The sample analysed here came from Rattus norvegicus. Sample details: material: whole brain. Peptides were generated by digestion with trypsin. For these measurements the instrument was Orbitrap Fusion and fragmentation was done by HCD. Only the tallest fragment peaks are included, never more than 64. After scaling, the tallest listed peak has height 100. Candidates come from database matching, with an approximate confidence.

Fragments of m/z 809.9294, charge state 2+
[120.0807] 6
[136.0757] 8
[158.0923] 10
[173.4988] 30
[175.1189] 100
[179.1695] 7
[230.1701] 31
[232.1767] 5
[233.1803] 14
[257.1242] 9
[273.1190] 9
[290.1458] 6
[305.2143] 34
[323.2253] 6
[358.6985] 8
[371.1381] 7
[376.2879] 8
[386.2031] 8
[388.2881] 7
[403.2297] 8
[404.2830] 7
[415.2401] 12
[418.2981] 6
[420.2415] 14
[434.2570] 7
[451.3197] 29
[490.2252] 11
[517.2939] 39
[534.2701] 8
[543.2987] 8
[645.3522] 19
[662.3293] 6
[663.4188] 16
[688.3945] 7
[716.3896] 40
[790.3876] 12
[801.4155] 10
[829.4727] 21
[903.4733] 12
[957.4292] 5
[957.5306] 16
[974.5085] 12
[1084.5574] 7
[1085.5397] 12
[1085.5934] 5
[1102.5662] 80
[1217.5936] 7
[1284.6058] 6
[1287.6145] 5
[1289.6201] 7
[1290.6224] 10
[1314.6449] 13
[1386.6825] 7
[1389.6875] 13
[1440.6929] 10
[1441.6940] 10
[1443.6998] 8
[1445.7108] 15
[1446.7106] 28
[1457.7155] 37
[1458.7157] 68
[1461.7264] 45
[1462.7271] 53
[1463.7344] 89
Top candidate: (tmtpro)-PDQALQQMLDR 0.99
Mods: a TMTpro tag on the N-terminus
Theoretical neutral mass: 1617.8469 Da
Error: -1.7 ppm
Bond coverage: 10 of 10
Taxon: Rattus norvegicus
Fragment annotation: 175.1189 (y1 +R); 290.1458 (y2 +D); 403.2297 (y3 +L); 534.2701 (y4 +M); 662.3293 (y5 +Q); 790.3876 (y6 +Q); 903.4733 (y7 +L); 974.5085 (y8 +A); 1102.5662 (y9 +Q); 1217.5936 (y10 +D); 517.2939 (b2 +(tmtpro)-PD); 645.3522 (b3 +Q); 716.3896 (b4 +A); 829.4727 (b5 +L); 957.5306 (b6 +Q); 1085.5934 (b7 +Q); 158.0923 (y1-NH3); 273.1190 (y2-NH3); 386.2031 (y3-NH3); 1084.5574 (y9-H2O); 1085.5397 (y9-NH3); 688.3945 (a4); 801.4155 (parent-NH3++); 305.2143 (whole tag)